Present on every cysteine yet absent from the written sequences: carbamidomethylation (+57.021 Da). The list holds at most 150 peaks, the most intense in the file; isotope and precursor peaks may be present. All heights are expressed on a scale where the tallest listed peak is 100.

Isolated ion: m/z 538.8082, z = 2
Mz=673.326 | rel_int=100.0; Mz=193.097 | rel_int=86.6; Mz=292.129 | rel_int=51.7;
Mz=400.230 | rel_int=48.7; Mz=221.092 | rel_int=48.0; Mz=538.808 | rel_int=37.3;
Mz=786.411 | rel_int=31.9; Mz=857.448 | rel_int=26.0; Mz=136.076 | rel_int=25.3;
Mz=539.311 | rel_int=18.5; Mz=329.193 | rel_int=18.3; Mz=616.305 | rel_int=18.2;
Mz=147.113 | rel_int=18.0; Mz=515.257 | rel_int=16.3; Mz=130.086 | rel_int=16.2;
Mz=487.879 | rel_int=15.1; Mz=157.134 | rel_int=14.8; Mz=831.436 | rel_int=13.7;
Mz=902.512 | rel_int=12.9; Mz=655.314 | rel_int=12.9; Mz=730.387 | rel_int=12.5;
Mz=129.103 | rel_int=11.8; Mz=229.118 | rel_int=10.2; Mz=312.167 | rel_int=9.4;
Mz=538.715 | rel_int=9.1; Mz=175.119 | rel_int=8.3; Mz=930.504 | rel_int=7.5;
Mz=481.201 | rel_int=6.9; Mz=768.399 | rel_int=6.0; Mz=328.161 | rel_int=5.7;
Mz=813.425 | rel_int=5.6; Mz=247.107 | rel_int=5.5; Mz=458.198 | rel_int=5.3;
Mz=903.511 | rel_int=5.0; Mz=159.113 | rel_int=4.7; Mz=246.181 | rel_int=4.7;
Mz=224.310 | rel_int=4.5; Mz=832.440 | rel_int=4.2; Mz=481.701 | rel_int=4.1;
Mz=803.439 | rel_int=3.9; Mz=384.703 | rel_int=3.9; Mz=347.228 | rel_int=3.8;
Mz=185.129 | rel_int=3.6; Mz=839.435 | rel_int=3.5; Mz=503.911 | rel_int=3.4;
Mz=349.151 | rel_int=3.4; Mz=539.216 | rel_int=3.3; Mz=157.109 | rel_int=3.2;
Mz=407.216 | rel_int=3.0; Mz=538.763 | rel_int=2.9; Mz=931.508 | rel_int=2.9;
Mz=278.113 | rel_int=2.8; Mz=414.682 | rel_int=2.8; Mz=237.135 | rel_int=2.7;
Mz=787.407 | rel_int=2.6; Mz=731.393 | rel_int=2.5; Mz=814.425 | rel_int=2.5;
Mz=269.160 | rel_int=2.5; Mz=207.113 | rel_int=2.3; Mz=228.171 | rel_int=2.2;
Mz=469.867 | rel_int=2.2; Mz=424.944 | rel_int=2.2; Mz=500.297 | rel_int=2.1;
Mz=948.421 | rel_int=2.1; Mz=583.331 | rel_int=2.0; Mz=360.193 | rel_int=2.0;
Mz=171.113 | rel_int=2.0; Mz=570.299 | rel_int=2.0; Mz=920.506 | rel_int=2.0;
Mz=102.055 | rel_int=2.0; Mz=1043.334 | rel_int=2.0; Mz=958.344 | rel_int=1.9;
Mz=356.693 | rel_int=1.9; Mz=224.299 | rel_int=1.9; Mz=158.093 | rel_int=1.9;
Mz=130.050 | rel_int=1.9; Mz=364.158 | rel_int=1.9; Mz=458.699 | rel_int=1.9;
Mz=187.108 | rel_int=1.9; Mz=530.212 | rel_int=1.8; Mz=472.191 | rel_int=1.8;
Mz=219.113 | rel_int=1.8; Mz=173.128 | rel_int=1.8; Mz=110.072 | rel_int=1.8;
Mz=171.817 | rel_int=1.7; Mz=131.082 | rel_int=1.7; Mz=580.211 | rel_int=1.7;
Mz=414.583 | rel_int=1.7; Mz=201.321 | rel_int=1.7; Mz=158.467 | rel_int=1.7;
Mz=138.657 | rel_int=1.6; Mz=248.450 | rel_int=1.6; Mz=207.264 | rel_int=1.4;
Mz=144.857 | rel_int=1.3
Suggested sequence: RPFVTETVK
How sure: probable
Monoisotopic mass: 1075.6026 Da
Share of listed intensity explained: 23%
Cleavages seen: 5 of 8
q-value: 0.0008
Order taken from the database: P2-V4, T5-E6
Marked peaks: 147.113 y1, 246.181 y2, 347.228 y3, 920.506 y8, 500.297 b4, 730.387 b6, 831.436 b7, 930.504 b8, 129.103 y1-H2O, 130.086 y1-NH3, 228.171 y2-H2O, 237.135 b2-NH3, 583.331 b5-H2O, 356.693 b6-H2O 2+, 813.425 b7-H2O, 407.216 b7-H2O 2+, 803.439 a7, 902.512 a8, 538.808 prec 2+, 102.055 E immonium, 539.311 prec 2+ M+1, 731.393 b6 M+1, 814.425 b7-H2O M+1, 832.440 b7 M+1, 903.511 a8 M+1, 931.508 b8 M+1
Probable co-eluting peptide: GYALGTDAPGR/2 at m/z 539.27, with 175.119 y1, 221.092 b2, 292.129 b3, 329.193 y3, 400.230 y4, 515.257 y5, 616.305 y6, 673.326 y7, 786.411 y8, 857.448 y9

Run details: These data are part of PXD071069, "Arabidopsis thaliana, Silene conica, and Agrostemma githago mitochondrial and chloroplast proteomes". Experimental condition: organism: Arabidopsis thaliana; strain: Col-0; material: purified chloroplasts from rosette leaves; time: about 9 weeks after sowing; medium: potting mix, short day (10 h light); extract: PreOmics iST lysis, S-trap tryptic digest. For digestion, trypsin was used. The measurements used Q Exactive HF as the mass spectrometer and HCD for fragmentation.